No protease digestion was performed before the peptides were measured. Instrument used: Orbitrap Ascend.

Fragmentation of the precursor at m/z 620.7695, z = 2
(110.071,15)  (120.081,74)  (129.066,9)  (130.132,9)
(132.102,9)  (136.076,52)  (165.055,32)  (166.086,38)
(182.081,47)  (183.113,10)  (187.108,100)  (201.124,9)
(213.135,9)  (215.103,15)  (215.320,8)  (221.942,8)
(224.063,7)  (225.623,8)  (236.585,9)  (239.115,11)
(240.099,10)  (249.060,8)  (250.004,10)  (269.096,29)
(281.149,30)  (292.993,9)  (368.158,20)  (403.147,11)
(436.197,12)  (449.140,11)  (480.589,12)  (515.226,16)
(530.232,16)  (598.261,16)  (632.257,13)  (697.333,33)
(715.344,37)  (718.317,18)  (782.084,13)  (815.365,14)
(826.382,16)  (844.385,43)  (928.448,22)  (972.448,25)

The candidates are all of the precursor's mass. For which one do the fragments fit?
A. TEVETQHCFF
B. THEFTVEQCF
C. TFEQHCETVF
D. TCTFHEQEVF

Option B: THEFTVEQCF.

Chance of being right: 0.99
Assigned peaks: 166.086: y1, 269.096: y2, 239.115: b2, 368.158: b3, 515.226: b4, 715.344: b6, 844.385: b7, 972.448: b8, 598.261: b5-H2O, 697.333: b6-H2O, 826.382: b7-H2O, 183.113: int(TV-H2O), 201.124: int(TV), 110.071: Imm-H, 120.081: Imm-F